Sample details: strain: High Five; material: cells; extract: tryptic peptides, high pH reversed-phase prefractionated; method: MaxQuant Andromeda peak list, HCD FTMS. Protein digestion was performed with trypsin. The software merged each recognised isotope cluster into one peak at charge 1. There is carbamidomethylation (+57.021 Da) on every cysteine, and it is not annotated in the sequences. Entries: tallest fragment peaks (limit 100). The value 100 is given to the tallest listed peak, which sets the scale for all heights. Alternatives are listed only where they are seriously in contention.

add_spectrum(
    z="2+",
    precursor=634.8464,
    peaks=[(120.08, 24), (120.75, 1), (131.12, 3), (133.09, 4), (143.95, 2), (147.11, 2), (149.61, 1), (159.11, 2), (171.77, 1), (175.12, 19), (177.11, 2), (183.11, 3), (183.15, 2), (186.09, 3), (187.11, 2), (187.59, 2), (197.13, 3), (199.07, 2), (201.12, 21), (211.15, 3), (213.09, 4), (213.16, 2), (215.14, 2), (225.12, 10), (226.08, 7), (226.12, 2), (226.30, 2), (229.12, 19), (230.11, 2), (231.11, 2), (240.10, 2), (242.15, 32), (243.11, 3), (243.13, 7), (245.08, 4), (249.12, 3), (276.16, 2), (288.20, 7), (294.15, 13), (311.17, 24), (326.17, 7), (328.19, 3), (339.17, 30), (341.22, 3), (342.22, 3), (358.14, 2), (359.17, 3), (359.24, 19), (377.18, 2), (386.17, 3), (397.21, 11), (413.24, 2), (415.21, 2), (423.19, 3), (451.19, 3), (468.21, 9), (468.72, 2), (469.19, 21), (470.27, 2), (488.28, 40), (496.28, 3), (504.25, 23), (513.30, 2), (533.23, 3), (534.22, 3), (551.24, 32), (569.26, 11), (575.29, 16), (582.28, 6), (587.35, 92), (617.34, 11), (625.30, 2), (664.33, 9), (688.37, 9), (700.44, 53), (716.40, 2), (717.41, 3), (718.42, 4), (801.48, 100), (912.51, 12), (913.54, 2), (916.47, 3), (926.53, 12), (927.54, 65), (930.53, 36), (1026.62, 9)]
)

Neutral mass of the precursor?
1267.678 Da, calculated as (m/z − 1.00728) × 2.

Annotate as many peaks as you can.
{"175.12": "y1 +R", "288.20": "y2 +I", "359.24": "y3 +A", "488.28": "y4 +E", "587.35": "y5 +V", "700.44": "y6 +I", "801.48": "y7 +T", "930.53": "y8 +E", "226.08": "b2 +[Gln->pyro-Glu]-QN", "339.17": "b3 +L", "468.21": "b4 +E", "569.26": "b5 +T", "342.22": "y3-NH3", "470.27": "y4-H2O", "912.51": "y8-H2O", "513.30": "y9-H2O++", "451.19": "b4-NH3", "551.24": "b5-H2O", "664.33": "b6-H2O", "311.17": "a3", "197.13": "internal TI-H2O", "201.12": "internal VE-CO", "213.16": "internal IV", "215.14": "internal TI", "225.12": "internal LE-H2O", "229.12": "internal VE", "243.13": "internal LE", "413.24": "internal IVEA"}

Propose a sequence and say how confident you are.
[Gln->pyro-Glu]-QNLETIVEAIR
Estimated confidence: very strong, 99%
Lower-ranked matches: none

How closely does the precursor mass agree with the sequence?
The m/z should be 634.8459 in theory, so the error is +0.8 ppm.

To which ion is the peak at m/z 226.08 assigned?
The peak at m/z 226.08 comes from b2, that is, the first 2 residues (QN), charge 1+.